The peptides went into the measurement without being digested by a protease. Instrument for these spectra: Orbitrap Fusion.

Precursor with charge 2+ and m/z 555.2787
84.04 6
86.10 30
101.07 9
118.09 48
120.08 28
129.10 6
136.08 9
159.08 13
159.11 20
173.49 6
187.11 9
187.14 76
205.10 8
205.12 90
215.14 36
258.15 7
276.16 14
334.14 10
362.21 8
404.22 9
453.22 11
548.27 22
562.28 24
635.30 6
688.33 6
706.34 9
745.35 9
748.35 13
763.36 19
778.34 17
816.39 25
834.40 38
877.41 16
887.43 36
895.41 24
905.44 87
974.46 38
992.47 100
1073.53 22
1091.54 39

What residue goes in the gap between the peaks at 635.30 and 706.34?
Peak-to-peak difference 71.04; matches alanine (A), residue mass 71.04.

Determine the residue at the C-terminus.
The residue is valine (V).

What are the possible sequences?
TLFGESAGAASV
Estimated confidence: confident

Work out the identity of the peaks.
118.09 (y1), 205.12 (y2), 276.16 (y3), 404.22 (y5), 562.28 (y7), 748.35 (y9), 895.41 (y10), 215.14 (b2), 362.21 (b3), 548.27 (b5), 635.30 (b6), 706.34 (b7), 763.36 (b8), 834.40 (b9), 905.44 (b10), 992.47 (b11), 187.11 (y2-H2O), 258.15 (y3-H2O), 877.41 (y10-H2O), 688.33 (b7-H2O), 745.35 (b8-H2O), 816.39 (b9-H2O), 887.43 (b10-H2O), 974.46 (b11-H2O), 187.14 (a2), 159.08 (internal SA), 205.10 (internal FG), 334.14 (internal FGE), 84.04 (E-H2O immonium), 86.10 (L/I immonium), 120.08 (F immonium)

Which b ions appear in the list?
b2, b3, b5, b6, b7, b8, b9, b10 and b11.

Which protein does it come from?
Acetylcholinesterase (ACHE, P22303), residues 229 to 240 (not unique: other genes encoding it, 1).

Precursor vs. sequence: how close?
Expected m/z 555.2773; deviation +2.5 ppm.